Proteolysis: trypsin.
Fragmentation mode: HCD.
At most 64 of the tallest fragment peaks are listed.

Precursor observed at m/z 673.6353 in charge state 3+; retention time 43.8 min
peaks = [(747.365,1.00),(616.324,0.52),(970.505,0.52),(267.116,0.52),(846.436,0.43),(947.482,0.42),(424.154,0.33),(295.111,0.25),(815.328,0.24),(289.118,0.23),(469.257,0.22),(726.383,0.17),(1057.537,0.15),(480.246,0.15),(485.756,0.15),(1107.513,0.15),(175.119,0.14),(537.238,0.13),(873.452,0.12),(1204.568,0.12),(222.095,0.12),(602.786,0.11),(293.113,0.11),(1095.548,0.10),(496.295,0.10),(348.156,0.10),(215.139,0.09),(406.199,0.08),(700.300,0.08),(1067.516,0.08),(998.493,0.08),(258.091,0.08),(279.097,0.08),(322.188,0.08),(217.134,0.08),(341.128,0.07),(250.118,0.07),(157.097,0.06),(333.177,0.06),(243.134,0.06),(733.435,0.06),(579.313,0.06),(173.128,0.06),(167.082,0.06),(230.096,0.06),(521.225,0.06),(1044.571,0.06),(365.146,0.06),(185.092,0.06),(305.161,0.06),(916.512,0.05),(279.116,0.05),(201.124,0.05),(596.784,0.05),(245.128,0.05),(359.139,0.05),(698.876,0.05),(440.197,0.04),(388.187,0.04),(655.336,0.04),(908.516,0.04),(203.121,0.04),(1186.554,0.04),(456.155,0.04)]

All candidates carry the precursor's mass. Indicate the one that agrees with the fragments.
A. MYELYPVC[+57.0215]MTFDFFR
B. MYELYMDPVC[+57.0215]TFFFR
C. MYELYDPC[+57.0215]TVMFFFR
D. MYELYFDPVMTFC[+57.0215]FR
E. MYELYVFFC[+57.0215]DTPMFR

C; MYELYDPC[+57.0215]TVMFFFR. How many b and y ions does each candidate match? 7 for A, 8 for B, 15 for C, 6 for D and 6 for E.

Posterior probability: 0.99
Fragment annotation:
mz,ion
175.12,y1 +R
322.19,y2 +F
469.26,y3 +F
616.32,y4 +F
747.37,y5 +M
846.44,y6 +V
947.48,y7 +T
1107.51,y8 +C[+57.0215]
1204.57,y9 +P
602.79,y9^2+
295.11,b2 +MY
424.15,b3 +E
537.24,b4 +L
700.30,b5 +Y
815.33,b6 +D
305.16,y2-17
1186.55,y9-18
267.12,a2
173.13,internal-TV-28
201.12,internal-TV
215.14,internal-EL-28
230.10,internal-PC[+57.0215]-28
243.13,internal-EL
258.09,internal-PC[+57.0215]
279.10,internal-YD
279.12,internal-MF
293.11,internal-YE
341.13,internal-PC[+57.0215]T-18
359.14,internal-PC[+57.0215]T
388.19,internal-YEL-18
406.20,internal-YEL
521.23,internal-ELYD